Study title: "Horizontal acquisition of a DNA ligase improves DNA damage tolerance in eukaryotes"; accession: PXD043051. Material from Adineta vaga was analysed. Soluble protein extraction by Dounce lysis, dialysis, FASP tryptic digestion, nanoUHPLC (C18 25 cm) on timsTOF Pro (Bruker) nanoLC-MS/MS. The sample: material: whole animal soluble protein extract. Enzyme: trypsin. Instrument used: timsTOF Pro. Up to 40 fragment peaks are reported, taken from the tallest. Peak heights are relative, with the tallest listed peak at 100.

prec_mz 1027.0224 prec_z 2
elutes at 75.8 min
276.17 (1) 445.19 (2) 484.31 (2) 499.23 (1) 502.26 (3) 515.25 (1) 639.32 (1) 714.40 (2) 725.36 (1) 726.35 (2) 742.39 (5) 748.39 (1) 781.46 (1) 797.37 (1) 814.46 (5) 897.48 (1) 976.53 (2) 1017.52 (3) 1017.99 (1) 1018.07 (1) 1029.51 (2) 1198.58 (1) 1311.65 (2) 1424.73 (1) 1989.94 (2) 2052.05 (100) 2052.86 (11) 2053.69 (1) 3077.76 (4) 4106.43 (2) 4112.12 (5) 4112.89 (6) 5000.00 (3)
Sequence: VC(cam)NALALLQC(cam)IASHPETR, 90%
Modified residues: carbamidomethylation on C2 and carbamidomethylation on C10 | Molecular formula: C86H145N27O27S2 | Calculated mass: 2052.0245 Da | Intensity explained: 14% | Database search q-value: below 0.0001
Identified fragments: y2 276.17, b4 445.19, y4 502.26, y5 639.32, a7 714.40, b7-NH3 725.36, y6 726.35, b7 742.39, y13++ 748.39, y7 797.37, y16++ 897.48, y10 1198.58, y11 1311.65, y12 1424.73